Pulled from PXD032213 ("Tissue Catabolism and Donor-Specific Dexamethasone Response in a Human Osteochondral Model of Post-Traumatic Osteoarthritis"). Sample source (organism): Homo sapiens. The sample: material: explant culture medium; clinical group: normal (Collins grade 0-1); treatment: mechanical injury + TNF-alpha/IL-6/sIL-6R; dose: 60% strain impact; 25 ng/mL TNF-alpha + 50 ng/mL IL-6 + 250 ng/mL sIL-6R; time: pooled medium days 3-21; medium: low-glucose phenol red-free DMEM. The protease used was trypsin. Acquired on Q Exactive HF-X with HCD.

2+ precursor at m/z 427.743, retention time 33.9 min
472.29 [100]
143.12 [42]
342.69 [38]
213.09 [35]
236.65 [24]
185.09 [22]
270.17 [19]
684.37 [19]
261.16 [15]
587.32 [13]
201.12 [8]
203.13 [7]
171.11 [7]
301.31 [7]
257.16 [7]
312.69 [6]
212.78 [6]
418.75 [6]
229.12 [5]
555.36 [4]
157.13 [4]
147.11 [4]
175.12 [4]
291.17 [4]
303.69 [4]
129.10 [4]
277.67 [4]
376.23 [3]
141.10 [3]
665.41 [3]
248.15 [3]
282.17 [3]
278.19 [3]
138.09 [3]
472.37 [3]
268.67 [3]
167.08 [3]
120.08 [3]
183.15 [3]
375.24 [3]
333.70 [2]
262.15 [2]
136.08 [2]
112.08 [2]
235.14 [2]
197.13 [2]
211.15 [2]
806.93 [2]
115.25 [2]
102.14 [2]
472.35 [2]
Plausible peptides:
1. GLPDPLSR, probability 0.99
Modified residues: none
Explained intensity: 67%
Bond coverage: 6 of 7
Protein match: Aggrecan core protein (ACAN, P16112)
Taxon: Homo sapiens
Measured neutral mass: 853.471 Da
Stretches of unproven order: G1-L2
Annotation: y4 at 472.29; a2 at 143.12; y6 2+ at 342.69; int(PD) at 213.09; y4 2+ at 236.65; int(PD-CO) at 185.09; y6 at 684.37; y5 at 587.32; int(LS) at 201.12; b2 at 171.11; y1 at 175.12; int(LP-CO) at 183.15; y3 at 375.24; y2 at 262.15; int(LP) at 211.15